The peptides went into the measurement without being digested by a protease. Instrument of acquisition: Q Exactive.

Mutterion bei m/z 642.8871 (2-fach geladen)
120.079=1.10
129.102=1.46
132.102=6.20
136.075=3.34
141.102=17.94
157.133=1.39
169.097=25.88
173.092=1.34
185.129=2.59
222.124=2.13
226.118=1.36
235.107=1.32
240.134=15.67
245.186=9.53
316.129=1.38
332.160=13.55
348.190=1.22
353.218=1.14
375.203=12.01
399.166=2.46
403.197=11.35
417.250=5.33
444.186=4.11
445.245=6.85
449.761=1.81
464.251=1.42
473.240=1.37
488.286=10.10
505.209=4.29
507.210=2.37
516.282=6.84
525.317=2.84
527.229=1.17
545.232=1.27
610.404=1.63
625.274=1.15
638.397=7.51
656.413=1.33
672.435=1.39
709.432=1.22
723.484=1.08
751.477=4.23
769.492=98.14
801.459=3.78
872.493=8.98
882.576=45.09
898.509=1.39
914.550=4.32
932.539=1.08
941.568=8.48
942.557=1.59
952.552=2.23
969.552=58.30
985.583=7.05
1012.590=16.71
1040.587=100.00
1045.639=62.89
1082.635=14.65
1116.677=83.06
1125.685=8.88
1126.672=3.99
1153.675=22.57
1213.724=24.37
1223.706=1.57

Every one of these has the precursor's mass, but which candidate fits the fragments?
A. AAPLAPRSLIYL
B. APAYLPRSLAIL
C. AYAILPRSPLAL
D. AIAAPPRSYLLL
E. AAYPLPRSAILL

Pick B, APAYLPRSLAIL. Count the b and y ions that match: 7 for A, 15 for B, 8 for C, 7 for D and 11 for E.

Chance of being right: 99%
Ion assignments: 132.10 -> y(1) | 136.08 -> imm Y | 141.10 -> a(2) | 157.13 -> int LA-CO | 169.10 -> b(2) | 185.13 -> int LA | 222.12 -> b(3)-H2O | 235.11 -> int AY | 240.13 -> b(3) | 245.19 -> y(2) | 332.16 -> int PAY | 348.19 -> int AYL | 375.20 -> a(4) | 403.20 -> b(4) | 445.25 -> int PAYL | 488.29 -> a(5) | 516.28 -> b(5) | 525.32 -> int PRSLA | 638.40 -> int PRSLAI | 672.44 -> y(6) | 751.48 -> y(7)-H2O | 769.49 -> y(7) | 882.58 -> y(8) | 969.55 -> b(9) | 1012.59 -> a(10) | 1040.59 -> b(10) | 1045.64 -> y(9) | 1116.68 -> y(10) | 1153.68 -> b(11) | 1213.72 -> y(11)